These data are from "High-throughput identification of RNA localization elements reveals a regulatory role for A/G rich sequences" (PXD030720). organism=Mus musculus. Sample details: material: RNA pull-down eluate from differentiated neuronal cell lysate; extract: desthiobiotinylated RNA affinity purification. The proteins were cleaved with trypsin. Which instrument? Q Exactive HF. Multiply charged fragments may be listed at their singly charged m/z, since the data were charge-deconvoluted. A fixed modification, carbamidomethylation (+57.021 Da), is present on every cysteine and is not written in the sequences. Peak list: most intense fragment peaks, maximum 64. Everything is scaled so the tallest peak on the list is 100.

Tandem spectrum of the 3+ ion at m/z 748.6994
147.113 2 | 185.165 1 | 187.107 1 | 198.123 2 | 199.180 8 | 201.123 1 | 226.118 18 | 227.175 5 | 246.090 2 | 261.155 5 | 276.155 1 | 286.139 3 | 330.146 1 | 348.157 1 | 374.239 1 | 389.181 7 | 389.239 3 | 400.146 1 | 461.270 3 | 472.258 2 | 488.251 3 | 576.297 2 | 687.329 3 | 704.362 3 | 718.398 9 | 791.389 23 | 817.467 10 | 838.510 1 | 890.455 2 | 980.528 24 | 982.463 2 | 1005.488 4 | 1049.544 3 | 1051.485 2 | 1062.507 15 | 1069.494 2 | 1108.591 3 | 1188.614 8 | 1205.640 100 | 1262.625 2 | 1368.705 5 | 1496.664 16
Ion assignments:
y7: 791.39
y10: 1062.51
a2: 199.18
y2: 261.16
b2: 227.18
y9: 1005.49
y6-NH3: 687.33
internal-LGD: 286.14
y4: 461.27
y6: 704.36
y12: 1262.63
y8: 890.46
b9-H2O: 1051.49
y5: 576.30
b9: 1069.49
b4: 472.26
b8: 982.46
y1: 147.11
internal-PSY-H2O: 330.15
y3: 374.24
internal-PSY: 348.16
Potential peptides:
* LIMNPSYYSLGDVSQDSINK (0.99)
Chemical formula: C98H154N24O34S
Theoretical neutral mass: 2243.0780 Da
Cleavages seen: 14 of 19
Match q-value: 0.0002